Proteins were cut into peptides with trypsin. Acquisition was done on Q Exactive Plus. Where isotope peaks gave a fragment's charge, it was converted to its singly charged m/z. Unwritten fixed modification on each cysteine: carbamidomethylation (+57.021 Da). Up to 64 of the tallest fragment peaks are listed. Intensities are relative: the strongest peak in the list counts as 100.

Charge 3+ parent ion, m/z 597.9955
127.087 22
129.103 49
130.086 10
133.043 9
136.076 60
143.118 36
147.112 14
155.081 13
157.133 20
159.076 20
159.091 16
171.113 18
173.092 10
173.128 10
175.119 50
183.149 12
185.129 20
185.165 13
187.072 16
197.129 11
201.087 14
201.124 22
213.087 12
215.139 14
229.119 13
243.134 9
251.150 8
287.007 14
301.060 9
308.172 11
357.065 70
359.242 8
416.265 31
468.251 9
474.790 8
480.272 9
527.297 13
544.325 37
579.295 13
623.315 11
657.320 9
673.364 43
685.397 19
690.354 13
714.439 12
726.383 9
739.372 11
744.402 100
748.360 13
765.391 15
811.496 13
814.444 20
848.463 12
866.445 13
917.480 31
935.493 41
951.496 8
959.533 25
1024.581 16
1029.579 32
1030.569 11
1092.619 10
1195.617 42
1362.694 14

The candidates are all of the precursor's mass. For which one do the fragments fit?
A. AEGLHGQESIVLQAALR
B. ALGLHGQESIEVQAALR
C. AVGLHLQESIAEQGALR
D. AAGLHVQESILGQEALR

C fits best. b and y ions with a match: 4 for A, 4 for B, 11 for C and 3 for D.

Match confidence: 0.99
Ions assigned: 175.119 (y1) | 359.242 (y3) | 416.265 (y4) | 544.325 (y5) | 673.364 (y6) | 744.402 (y7) | 726.383 (y13^2) | 171.113 (b2) | 848.463 (b8) | 935.493 (b9) | 468.251 (b9^2) | 527.297 (y5-NH3) | 917.480 (b9-H2O) | 1030.569 (b10-H2O) | 143.118 (a2) | 308.172 (internal GLH)